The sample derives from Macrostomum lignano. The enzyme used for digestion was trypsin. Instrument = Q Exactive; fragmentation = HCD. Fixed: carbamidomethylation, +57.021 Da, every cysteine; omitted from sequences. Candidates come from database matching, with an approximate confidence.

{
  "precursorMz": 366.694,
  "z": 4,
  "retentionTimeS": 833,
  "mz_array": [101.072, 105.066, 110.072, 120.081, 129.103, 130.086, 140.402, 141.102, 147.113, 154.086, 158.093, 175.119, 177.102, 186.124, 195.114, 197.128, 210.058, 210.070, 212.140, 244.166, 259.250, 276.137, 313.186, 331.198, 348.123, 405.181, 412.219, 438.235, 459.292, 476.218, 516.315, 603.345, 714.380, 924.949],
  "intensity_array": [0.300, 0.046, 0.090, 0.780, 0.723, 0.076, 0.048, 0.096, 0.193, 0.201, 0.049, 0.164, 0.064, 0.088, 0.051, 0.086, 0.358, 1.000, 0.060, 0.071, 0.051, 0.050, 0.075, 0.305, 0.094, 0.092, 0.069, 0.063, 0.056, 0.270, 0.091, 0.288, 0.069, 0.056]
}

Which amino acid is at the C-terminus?
K, that is, lysine.

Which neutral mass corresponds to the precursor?
1462.747 Da; that is (m/z − 1.00728) times 4.

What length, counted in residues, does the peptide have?
14 residues in total.

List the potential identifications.
1. KM[+15.9949]EALGSQSGKPSK | 0.99

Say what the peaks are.
m/z 101.07: imm. Q
m/z 129.10: y1-18
m/z 130.09: y1-17
m/z 147.11: y1
m/z 212.14: b2-64
m/z 276.14: b2
m/z 313.19: y3-18
m/z 331.20: y3
m/z 348.12: M[+15.9949]EA internal
m/z 405.18: b3
m/z 412.22: b4-64
m/z 438.24: y9(2+)
m/z 459.29: y4
m/z 476.22: b4
m/z 516.32: y5
m/z 603.35: y6
m/z 714.38: y7-17

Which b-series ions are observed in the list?
b2, b3 and b4.

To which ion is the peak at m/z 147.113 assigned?
That peak, m/z 147.113, is y1: the last residue (K), charge 1+.

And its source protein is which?
peptidylprolyl isomerase (A0A1I8I3L9), residues 146 to 159 (shared; other genes: 7).

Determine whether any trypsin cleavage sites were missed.
Cleavage did not occur after K1; the total is 1.